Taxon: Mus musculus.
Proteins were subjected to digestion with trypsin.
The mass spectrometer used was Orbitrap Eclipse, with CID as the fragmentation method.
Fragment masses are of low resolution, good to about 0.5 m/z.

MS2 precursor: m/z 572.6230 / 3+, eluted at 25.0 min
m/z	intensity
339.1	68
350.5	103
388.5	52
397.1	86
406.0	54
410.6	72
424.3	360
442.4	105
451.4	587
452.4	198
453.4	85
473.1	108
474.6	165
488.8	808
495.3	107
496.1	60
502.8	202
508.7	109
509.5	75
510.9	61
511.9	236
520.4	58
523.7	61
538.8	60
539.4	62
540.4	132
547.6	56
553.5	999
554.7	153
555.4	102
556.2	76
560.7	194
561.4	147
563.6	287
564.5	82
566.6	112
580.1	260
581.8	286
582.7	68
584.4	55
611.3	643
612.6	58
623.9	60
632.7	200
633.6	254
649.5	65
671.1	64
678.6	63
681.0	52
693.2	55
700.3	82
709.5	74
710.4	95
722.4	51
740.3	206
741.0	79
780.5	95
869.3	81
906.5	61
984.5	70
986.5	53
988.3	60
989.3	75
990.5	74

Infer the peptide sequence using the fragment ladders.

The neutral mass is 1714.847 Da for the 3+ precursor at m/z 572.6230.

Beginning at water plus a proton (19.018), read the y ions from the C-terminus:
y1 451.4: +432.4 = K(+304.21)
y? 611.3: +159.9 = maybe C(+57.02)
y? 740.3: +129.0 = E
y? 869.3: +129.0 = E
Mass difference, last y ion to MH+: 846.6 = a gap that this step does not resolve

The b ladder begins at 1.007 (a proton) and is read from the N-terminus:
b1 442.4: +441.4 = H with the terminal +304.21
b3 700.3: +257.9 = maybe E + E

From b 700.3, y 869.3 and the neutral mass: 147.3 = F

So far the sequence reads [+304.2071]-H(257.9 Da)FEE(159.9 Da)K[+304.2071], with masses in place of the unread parts.

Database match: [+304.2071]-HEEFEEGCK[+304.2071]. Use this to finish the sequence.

257.9: EE, 258.085 by calculation
159.9: GC, 160.031 by calculation
Peptide mass: 1714.848 Da (calculated).

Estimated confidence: almost certain
Assignments:
- b6^2, 553.5
- b5^2, 488.8
- y3, 611.3
- y1, 451.4
- b4^2, 424.3
- b7^2, 581.8
- b8^2, 633.6
- y4, 740.3
- y1 iso1, 452.4
- y6^2, 508.7
- b1, 442.4
- b3, 700.3
- y5, 869.3